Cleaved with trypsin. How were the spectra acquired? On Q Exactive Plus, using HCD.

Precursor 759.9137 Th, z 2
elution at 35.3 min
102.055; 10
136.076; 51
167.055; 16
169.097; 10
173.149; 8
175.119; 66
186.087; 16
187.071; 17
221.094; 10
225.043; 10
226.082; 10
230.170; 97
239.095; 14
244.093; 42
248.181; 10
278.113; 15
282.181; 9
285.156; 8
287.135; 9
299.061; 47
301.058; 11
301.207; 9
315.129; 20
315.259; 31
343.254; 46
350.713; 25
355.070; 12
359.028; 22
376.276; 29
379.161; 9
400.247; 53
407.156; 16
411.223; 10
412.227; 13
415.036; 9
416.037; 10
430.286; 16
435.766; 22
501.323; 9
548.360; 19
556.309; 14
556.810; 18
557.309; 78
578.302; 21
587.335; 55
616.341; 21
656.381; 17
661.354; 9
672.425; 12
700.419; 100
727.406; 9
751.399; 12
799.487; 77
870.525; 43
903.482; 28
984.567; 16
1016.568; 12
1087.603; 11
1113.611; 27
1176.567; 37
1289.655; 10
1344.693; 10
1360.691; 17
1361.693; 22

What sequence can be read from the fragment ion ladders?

The neutral mass of the precursor (m/z 759.9137, 2+) is 1517.813 Da.

y series, read from the C-terminus, beginning at water plus a proton (19.018):
y1 175.119: +156.101 = R
y 616.341: +441.222 = an unassigned stretch
y 1176.567: +560.226 = an unassigned stretch
The last y ion falls 342.25 short of MH+, which corresponds to L/I with the terminal +229.16

b ladder as read from the N-terminus, with a proton (1.007) as the base:
b1 343.254: +342.247 = L/I with the terminal +229.16
b2 430.286: +87.032 = S
b3 501.323: +71.037 = A
b4 661.354: +160.031 = C(+57.02)
b6 903.482: +242.128 = a gap that could be E + L/I
b7 1016.568: +113.086 = L/I
b8 1087.603: +71.035 = A
b10 1344.693: +257.090 = a gap that could be C(+57.02) + P, or E + Q
Mass difference, last b ion to MH+ minus H2O: 156.12 = R

The steps fix (+229.16)-LSAC(+57.02)[242.128]LA[257.090]R, where a mass stands for residues that they leave open. I and L are not distinguished.

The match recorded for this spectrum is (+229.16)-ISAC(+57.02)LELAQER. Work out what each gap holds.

242.128 = LE (calculated 242.127)
257.090 = QE (calculated 257.101)
The peptide's calculated mass is 1517.807 Da.

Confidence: secure
Assigned peaks: immonium E (102.055); y1 (175.119); tag ion (230.170); y2-NH3 (287.135); a1 (315.259); b1 (343.254); b2 (430.286); b3 (501.323); y5 (616.341); b4 (661.354); precursor-NH3^2+ (751.399); b6 (903.482); b7 (1016.568); b8 (1087.603); y10 (1176.567); b10 (1344.693)